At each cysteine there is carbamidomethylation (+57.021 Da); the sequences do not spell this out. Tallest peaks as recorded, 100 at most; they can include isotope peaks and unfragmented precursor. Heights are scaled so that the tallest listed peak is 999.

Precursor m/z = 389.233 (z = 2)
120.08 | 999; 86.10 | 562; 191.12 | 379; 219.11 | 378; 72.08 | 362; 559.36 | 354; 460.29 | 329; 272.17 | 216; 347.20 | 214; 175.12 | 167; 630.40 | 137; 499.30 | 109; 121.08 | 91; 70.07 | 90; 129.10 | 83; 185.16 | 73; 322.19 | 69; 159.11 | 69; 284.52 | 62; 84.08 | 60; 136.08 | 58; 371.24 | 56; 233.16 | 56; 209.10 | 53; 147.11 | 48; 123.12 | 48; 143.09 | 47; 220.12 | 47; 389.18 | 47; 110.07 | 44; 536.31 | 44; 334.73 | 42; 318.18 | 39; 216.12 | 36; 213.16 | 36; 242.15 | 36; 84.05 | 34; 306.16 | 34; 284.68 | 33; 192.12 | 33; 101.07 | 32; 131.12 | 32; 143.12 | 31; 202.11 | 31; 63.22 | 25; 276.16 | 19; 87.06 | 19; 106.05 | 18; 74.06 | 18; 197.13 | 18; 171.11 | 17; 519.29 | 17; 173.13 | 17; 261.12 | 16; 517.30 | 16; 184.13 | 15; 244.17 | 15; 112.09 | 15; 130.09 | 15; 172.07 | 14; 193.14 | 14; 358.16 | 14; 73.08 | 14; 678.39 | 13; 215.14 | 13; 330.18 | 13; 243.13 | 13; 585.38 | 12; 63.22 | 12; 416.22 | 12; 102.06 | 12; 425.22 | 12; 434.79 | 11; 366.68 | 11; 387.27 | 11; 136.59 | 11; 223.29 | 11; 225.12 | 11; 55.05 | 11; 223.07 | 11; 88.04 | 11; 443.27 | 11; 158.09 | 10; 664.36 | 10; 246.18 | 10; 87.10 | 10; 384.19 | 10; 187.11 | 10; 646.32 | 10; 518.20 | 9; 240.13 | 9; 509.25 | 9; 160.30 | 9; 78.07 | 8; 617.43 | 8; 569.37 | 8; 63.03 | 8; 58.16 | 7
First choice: FAVLATR
Certainty: 99%
Elemental formula: C36H60N10O9; Theoretical neutral mass: 776.4545 Da; Explained intensity: 67%; Backbone bonds with an ion: 5 of 6; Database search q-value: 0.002; Observed mass: 776.451 Da; Peptide ends: one end was not made by the enzyme
Peaks accounted for: 120.08 imm F; 86.10 imm L/I; 191.12 a2; 219.11 b2; 72.08 imm V; 559.36 y5; 460.29 y4; 347.20 y3; 175.12 y1; 630.40 y6; 121.08 imm F isotope; 185.16 int VL-CO; 220.12 b2 isotope; 318.18 b3; 213.16 int VL; 192.12 a2 isotope; 143.12 int AV-CO; 74.06 imm T; 171.11 int AV; 112.09 imm R-NH3; 73.08 imm V isotope; 330.18 y3-NH3; 443.27 y4-NH3; 158.09 y1-NH3; 87.10 imm L/I isotope

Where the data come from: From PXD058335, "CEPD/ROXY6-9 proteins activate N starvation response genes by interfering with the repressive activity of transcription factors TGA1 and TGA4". The sample was sourced from Arabidopsis thaliana. Roots labeled with 150 µM biotin for 1 h; streptavidin bead enrichment of biotinylated proteins, SDS-PAGE in-gel trypsin digest, C18 StageTip cleanup; nanoLC-MS/MS on Q Exactive HF, DDA top10 HCD. Experimental condition: strain: Col-0; material: root; treatment: biotin 150 µM, 1 h; extract: streptavidin pull-down of biotinylated proteins. Proteins were cut into peptides with trypsin. Instrument for these spectra: Q Exactive HF. Fragment peaks have been charge-reduced to 1+ wherever their charge could be determined.